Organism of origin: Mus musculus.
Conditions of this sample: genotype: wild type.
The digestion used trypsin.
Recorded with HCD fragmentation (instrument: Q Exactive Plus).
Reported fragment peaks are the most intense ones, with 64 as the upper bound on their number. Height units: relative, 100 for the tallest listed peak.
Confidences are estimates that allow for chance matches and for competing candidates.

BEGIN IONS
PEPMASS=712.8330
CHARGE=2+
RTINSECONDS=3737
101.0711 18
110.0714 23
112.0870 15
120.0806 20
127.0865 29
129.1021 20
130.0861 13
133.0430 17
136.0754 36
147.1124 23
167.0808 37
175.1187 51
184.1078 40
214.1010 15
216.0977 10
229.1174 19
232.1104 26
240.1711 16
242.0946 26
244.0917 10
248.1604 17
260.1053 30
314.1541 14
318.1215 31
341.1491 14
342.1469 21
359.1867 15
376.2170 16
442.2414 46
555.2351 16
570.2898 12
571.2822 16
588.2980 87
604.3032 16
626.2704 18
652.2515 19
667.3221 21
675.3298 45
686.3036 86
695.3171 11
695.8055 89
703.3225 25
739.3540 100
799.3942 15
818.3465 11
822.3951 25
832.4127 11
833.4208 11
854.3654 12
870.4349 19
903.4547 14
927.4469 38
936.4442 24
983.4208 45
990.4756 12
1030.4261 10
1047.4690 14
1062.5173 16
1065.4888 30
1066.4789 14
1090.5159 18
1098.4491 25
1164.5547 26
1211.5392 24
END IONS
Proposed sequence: [Carbamidomethyl]-RLDEDLAGYC[Carbamidomethyl]R (prob. 0.80)
Interpreted peaks: 112.09 (imm(R-NH3)) | 133.04 (imm(C(cam))) | 136.08 (imm(Y)) | 175.12 (y1) | 318.12 (y2-NH3) | 442.24 (b3) | 555.24 (y4) | 571.28 (b4) | 626.27 (y5) | 686.30 (b5) | 739.35 (y6) | 799.39 (b6) | 870.43 (b7) | 927.45 (b8) | 983.42 (y8) | 1062.52 (a9) | 1090.52 (b9) | 1098.45 (y9) | 1211.54 (y10)